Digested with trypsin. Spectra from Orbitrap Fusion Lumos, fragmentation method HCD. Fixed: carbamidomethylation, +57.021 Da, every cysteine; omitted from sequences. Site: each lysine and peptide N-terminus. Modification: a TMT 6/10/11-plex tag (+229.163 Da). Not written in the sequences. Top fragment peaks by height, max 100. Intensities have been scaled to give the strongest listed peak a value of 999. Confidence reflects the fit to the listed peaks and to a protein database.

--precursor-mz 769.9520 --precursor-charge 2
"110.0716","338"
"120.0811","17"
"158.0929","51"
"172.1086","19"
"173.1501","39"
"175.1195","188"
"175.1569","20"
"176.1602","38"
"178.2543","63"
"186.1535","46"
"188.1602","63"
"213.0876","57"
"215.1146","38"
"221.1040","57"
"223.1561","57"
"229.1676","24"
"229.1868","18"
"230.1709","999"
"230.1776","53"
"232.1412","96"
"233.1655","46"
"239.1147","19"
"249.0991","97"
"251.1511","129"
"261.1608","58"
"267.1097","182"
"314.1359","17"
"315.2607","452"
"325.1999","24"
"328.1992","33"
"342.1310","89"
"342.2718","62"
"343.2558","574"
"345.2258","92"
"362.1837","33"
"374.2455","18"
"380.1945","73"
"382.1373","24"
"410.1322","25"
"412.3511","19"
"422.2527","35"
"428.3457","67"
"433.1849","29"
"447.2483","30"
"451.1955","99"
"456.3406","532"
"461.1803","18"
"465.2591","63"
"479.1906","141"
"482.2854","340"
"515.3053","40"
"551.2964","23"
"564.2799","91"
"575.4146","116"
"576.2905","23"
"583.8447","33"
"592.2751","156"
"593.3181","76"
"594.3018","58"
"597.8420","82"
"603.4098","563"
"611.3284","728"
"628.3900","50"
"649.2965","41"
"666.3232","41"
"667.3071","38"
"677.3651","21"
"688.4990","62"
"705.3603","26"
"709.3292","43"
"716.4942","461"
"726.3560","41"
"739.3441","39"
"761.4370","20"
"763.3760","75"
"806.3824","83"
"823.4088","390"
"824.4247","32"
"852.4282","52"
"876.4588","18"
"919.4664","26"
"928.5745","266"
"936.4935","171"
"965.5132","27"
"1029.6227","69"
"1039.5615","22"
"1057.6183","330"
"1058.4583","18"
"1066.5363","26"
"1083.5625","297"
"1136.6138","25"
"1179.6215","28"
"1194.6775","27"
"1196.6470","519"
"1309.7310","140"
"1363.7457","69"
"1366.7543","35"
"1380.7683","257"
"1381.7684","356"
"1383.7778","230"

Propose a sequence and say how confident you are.
ILFLPDEHLGR
Chance of being right: 0.99
Also possible: n/a

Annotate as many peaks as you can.
175.1195	y1+ +R
232.1412	y2+ +G
345.2258	y3+ +L
482.2854	y4+ +H
611.3284	y5+ +E
726.3560	y6+ +D
823.4088	y7+ +P
936.4935	y8+ +L
1083.5625	y9+ +F
1196.6470	y10+ +L
343.2558	b1+ +I
456.3406	b2+ +L
603.4098	b3+ +F
716.4942	b4+ +L
928.5745	b6+ +PD
1057.6183	b7+ +E
1194.6775	b8+ +H
597.8420	b8++
158.0929	y1-NH3+
215.1146	y2-NH3+
328.1992	y3-NH3+
465.2591	y4-NH3+
593.3181	y5-H2O+
594.3018	y5-NH3+
709.3292	y6-NH3+
806.3824	y7-NH3+
919.4664	y8-NH3+
1066.5363	y9-NH3+
1179.6215	y10-NH3+
315.2607	a1+
428.3457	a2+
575.4146	a3+
688.4990	a4+
1029.6227	a7+
761.4370	precursor-NH3++
213.0876	int PD
223.1561	int HL-CO
233.1655	int LF-CO
239.1147	int EH-CO
249.0991	int EH-H2O
251.1511	int HL
261.1608	int LF
267.1097	int EH
342.1310	int PDE
362.1837	int EHL-H2O
374.2455	int LFL
380.1945	int EHL
382.1373	int DEH
479.1906	int PDEH
592.2751	int PDEHL
649.2965	int PDEHLG
110.0716	H immonium
120.0811	F immonium
230.1709	cleaved tag

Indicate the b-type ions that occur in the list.
b1, b2, b3, b4, b6, b7 and b8.

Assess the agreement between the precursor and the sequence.
Referenced to the computed m/z of 769.9483, the error is +4.9 ppm.

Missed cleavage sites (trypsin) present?
No.

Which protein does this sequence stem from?
Quinolinate synthase (nadA, B8FY93), residues 172 to 182.